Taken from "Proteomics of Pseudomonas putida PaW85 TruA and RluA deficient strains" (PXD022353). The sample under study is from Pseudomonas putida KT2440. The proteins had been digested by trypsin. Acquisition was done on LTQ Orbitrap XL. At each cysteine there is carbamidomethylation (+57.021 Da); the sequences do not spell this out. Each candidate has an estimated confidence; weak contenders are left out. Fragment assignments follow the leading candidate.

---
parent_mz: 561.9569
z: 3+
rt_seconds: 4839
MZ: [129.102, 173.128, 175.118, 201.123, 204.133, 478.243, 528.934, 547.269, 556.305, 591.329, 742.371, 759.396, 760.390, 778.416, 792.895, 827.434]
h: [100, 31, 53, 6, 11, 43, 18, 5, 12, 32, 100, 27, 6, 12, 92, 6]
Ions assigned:
| m/z | ion |
|---|---|
| 175.118 | y1 +R |
| 478.243 | y4 +TAM |
| 591.329 | y5 +L |
| 742.371 | y13 2+ |
| 792.895 | y14 2+ +T |
| 528.934 | y14 3+ |
| 201.123 | b2 +VT |
| 827.434 | b8 |
| 547.269 | b10 2+ +EH |
| 173.128 | a2 |
Ranked matches:
- VTGQGRLDEHLTAMR	90%
PTMs: none; Chemical formula: C69H118N24O23S; Precursor error: -2.0 ppm; Matched intensity: 70%; Measured neutral mass: 1682.849 Da